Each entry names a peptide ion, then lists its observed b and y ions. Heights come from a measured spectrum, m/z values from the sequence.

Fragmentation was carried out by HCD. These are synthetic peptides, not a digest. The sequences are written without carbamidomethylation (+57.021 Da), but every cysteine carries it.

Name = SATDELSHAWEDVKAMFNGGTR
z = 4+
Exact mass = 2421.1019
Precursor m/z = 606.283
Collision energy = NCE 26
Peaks
159.076; 14 b2
260.124; 2 b3
390.210; 2 y4
491.250; 2 y9^2+
504.252; 1 y5
540.785; 12 y10^2+
573.607; 1 y15^3+
591.270; 2 b16^3+
598.298; 3 y11^2+
602.618; 7 y16^3+
640.312; 6 y17^3+
651.321; 3 y6
662.819; 4 y12^2+
671.781; 1 b12^2+
683.327; 14 y18^3+
716.321; 1 b20^3+
721.669; 25 y19^3+
750.004; 1 b21^3+
755.352; 100 y20^3+
755.859; 4 y13^2+
779.031; 5 y21^3+
782.361; 3 y7
791.378; 4 y14^2+
853.398; 4 y8
859.907; 2 y15^2+
903.423; 4 y16^2+
END

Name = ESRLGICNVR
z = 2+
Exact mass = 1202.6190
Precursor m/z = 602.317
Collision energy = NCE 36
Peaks
175.119; 50 y1
274.187; 9 y2
373.183; 18 b3
388.230; 5 y3
486.267; 9 b4
494.279; 9 y8^2+
537.795; 100 y9^2+
543.289; 5 b5
548.261; 27 y4
656.373; 14 b6
661.345; 14 y5
718.366; 82 y6
816.403; 9 b7
831.451; 55 y7
930.446; 27 b8
1029.515; 9 b9
END

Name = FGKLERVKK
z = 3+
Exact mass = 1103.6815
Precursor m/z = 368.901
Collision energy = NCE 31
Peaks
147.113; 32 y1
205.097; 8 b2
275.208; 5 y2
330.214; 3 y5^2+
333.192; 2 b3
366.214; 5 b6^2+
386.756; 15 y6^2+
446.276; 3 b4
450.803; 20 y7^2+
479.314; 100 y8^2+
530.377; 4 y4
659.420; 18 y5
731.420; 8 b6
772.504; 39 y6
END

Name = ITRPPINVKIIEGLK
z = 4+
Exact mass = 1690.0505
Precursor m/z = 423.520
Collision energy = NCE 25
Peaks
147.113; 3 y1
186.124; 1 b3^2+
283.176; 2 b5^2+
317.218; 2 y3
400.766; 2 y7^2+
446.261; 2 y4
450.300; 1 y8^2+
492.980; 10 y13^3+
507.321; 7 y9^2+
510.322; 2 b9^2+
526.663; 100 y14^3+
559.345; 3 y5
565.346; 2 b5
566.864; 1 b10^2+
660.916; 3 y12^2+
672.429; 6 y6
800.524; 3 y7
END

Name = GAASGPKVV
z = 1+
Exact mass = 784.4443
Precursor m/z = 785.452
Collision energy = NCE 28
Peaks
200.103; 2 b3
344.156; 2 b5
442.302; 25 y4
499.324; 16 y5
569.304; 22 b7
586.356; 22 y6
657.393; 12 y7
668.373; 100 b8
END

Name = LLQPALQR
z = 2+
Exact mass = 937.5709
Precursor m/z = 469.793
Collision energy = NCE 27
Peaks
175.119; 3 y1
227.175; 16 b2
292.679; 3 y5^2+
303.178; 8 y2
355.234; 10 b3
356.709; 2 y6^2+
416.262; 3 y3
487.299; 6 y4
584.352; 100 y5
712.410; 25 y6
825.494; 2 y7
END